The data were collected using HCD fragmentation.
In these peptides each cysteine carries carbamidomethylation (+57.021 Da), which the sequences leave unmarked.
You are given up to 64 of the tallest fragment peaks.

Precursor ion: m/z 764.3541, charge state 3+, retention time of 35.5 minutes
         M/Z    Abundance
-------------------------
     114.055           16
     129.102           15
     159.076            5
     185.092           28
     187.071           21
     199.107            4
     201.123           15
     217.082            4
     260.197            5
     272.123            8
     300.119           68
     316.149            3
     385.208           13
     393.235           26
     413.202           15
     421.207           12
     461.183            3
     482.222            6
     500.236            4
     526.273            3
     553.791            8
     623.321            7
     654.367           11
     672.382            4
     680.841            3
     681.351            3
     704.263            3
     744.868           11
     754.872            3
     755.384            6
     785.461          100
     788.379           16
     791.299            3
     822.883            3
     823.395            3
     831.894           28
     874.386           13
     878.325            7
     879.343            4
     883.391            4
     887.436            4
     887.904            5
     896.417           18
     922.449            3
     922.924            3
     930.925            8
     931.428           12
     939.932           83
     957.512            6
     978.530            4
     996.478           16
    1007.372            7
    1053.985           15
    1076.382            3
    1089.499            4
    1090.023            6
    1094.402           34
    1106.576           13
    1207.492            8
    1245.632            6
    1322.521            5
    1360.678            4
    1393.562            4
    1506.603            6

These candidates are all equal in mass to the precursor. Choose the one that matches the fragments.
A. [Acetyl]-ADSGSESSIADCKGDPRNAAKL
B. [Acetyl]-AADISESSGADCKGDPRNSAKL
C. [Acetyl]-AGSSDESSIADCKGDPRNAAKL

Chosen: B ([Acetyl]-AADISESSGADCKGDPRNSAKL). b and y ions matched: 3 for A, 21 for B and 3 for C.

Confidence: firm
Ions assigned:
- 260.197: y2 +KL
- 785.461: y7
- 393.235: y7++
- 957.512: y9 +GD
- 1245.632: y11 +CK
- 623.321: y11++
- 680.841: y12++ +D
- 744.868: y14++ +GA
- 788.379: y15++ +S
- 831.894: y16++ +S
- 896.417: y17++ +E
- 939.932: y18++ +S
- 996.478: y19++ +I
- 1053.985: y20++ +D
- 1089.499: y21++ +A
- 114.055: b1 +[Acetyl]-A
- 185.092: b2 +A
- 300.119: b3 +D
- 413.202: b4 +I
- 500.236: b5 +S
- 1506.603: b15
- 201.123: y4-NH3++
- 822.883: y16-H2O++
- 887.904: y17-NH3++
- 930.925: y18-H2O++
- 931.428: y18-NH3++
- 482.222: b5-H2O
- 272.123: a3
- 385.208: a4
- 159.076: internal SA
- 187.071: internal AD
- 217.082: internal SE
- 316.149: internal DIS
- 461.183: internal DCKG
- 526.273: internal PRNSA
- 654.367: internal PRNSAK